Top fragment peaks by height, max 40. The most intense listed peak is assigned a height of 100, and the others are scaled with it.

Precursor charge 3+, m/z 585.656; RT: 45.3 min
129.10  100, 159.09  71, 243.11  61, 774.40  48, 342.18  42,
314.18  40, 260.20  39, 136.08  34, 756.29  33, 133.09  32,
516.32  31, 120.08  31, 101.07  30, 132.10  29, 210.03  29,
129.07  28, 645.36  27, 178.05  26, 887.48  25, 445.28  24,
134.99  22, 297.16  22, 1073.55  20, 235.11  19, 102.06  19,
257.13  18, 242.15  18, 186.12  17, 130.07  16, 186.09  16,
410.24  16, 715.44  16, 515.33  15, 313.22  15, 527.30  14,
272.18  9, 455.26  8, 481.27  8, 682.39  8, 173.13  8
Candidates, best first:
1. GANVIAGVWLEEAGQKL	high, 99%
Modified residues: none
Theoretical neutral mass: 1753.9363 Da
Intensity explained: 54%
Protein's organism: Homo sapiens
Precursor neutral mass: 1753.946 Da
Order taken from the database: G1-A2, A6-V8, G14-Q15
What each peak is: a2 at 101.07, imm(E) at 102.06, b2 at 129.07, y1 at 132.10, imm(W) at 159.09, internal-AN at 186.09, internal-IAG at 242.15, b3 at 243.11, internal-AGQ at 257.13, y2 at 260.20, a4 at 314.18, b4 at 342.18, y4 at 445.28, b5 at 455.26, y5 at 516.32, y6 at 645.36, b8 at 682.39, y7 at 774.40, y8 at 887.48

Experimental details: Sample from Homo sapiens. Sample details: strain: HUVEC; material: endothelial cell lysate immunoprecipitate; treatment: VEGF; time: 10 min; extract: control IP (mouse IgG); method: nanoLC-MS/MS Q Exactive, label-free DDA. Tandem mass spectra were obtained by HCD.